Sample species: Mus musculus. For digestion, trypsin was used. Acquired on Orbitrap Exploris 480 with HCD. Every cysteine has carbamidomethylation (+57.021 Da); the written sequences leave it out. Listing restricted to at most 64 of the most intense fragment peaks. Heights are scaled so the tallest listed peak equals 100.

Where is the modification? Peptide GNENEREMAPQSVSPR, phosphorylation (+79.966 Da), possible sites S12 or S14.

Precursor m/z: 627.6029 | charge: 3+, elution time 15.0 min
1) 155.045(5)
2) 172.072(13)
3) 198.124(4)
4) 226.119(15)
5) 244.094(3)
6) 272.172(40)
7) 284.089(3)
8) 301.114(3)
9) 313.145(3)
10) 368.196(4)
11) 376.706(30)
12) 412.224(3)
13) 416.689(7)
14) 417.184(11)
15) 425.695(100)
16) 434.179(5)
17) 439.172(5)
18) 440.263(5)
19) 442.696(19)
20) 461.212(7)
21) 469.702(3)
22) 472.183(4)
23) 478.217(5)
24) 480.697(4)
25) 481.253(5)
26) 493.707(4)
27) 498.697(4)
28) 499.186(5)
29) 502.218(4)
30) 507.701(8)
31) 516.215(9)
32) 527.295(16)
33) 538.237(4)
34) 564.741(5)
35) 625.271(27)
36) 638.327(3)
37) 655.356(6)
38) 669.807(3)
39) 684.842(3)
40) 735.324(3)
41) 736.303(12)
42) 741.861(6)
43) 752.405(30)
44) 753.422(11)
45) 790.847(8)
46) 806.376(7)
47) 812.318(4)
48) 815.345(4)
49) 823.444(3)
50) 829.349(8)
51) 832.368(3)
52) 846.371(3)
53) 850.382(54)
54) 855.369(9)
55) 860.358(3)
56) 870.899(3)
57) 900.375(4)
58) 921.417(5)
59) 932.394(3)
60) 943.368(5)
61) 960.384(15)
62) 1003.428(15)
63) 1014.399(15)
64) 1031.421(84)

The ion evidence from y_3+ at 439.172 and y_4+ at 538.237 matches a modified S14 and not a modification on S12. The modified site is S14, giving GNENEREMAPQSVS[Phospho]PR.

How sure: 99%
Fragment ions: 425.695: y_7++ | 1031.421: b_9+ | 850.382: y_7+ | 272.172: y_2+ | 752.405: y_7-H3PO4+ | 376.706: y_7-H3PO4++ | 625.271: y_5+ | 527.295: y_5-H3PO4+ | 1014.399: b_9-NH3+ | 960.384: b_8+ | 226.119: internal PQ | 1003.428: a_9+ | 172.072: b_2+ | 736.303: y_6-NH3+ | 417.184: y_7-NH3++ | 516.215: b_9++ | 855.369: y_14++ | 507.701: b_9-NH3++ | 829.349: b_7+ | 790.847: y_13++ | 806.376: y_14-H3PO4++ | 461.212: y_8++ | 416.689: y_7-H2O++ | 741.861: y_13-H3PO4++ | 655.356: y_6-H3PO4+ | 440.263: y_4-H3PO4+ | 921.417: y_8+ | 564.741: b_10++ | 439.172: y_3+ | 155.045: b_2-NH3+ | 472.183: b_8-NH3++ | 480.697: b_8++ | 812.318: b_7-NH3+ | 198.124: internal PQ-CO | 538.237: y_4+ | 735.324: y_6-H2O+ | 832.368: y_7-H2O+ | 846.371: y_14-H2O++ | 284.089: b_3-NH3+ | 684.842: y_12-H3PO4++ | 823.444: y_8-H3PO4+ | 932.394: a_8+ | 301.114: b_3+ | 412.224: y_8-H3PO4++ | 244.094: internal NE